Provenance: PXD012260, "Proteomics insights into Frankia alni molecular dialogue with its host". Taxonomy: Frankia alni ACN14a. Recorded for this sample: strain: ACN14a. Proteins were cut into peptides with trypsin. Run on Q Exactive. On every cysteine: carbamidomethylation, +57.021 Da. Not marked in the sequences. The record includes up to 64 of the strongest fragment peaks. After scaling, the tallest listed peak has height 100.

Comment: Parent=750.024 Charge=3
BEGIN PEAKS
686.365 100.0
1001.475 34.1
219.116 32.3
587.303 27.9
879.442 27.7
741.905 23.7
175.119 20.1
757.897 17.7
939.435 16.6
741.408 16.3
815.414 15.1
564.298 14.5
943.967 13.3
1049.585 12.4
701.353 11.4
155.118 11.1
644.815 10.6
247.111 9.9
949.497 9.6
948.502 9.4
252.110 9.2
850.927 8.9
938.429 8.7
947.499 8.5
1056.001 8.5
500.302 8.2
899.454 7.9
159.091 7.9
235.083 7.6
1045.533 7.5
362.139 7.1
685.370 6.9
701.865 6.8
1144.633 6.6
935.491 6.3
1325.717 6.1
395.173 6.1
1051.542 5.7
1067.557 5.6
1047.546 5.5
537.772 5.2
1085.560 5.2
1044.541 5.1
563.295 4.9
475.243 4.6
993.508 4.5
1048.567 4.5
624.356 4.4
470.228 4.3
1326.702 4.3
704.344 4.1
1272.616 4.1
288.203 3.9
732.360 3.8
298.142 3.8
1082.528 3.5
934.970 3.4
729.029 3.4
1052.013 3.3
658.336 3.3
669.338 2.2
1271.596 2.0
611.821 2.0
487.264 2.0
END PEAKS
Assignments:
- y1 +R, 175.119
- y5, 487.264
- y11(2+), 537.772
- y12(2+) +V, 587.303
- y13(2+) +D, 644.815
- y14(2+) +I, 701.353
- y15(2+) +L, 757.897
- y16(2+) +D, 815.414
- y17(2+) +A, 850.927
- y18(2+) +G, 879.442
- y19(2+) +E, 943.967
- y20(2+) +D, 1001.475
- b2 +M(ox)V, 247.111
- b3 +D, 362.139
- y5-NH3, 470.228
- y13-NH3, 1271.596
- y19-H2O(2+), 934.970
- b3-CH4SO, 298.142
- a2, 219.116
Putative IDs:
1) M(ox)VDEGADLIDVGGESTRPGASR: 99%
Modifications: oxidation on M1
Molecular formula: C90H150N28O37S
Calculated mass: 2247.0437 Da
Share of listed intensity explained: 38%
Bond coverage: 12 of 21
Measured neutral mass: 2247.050 Da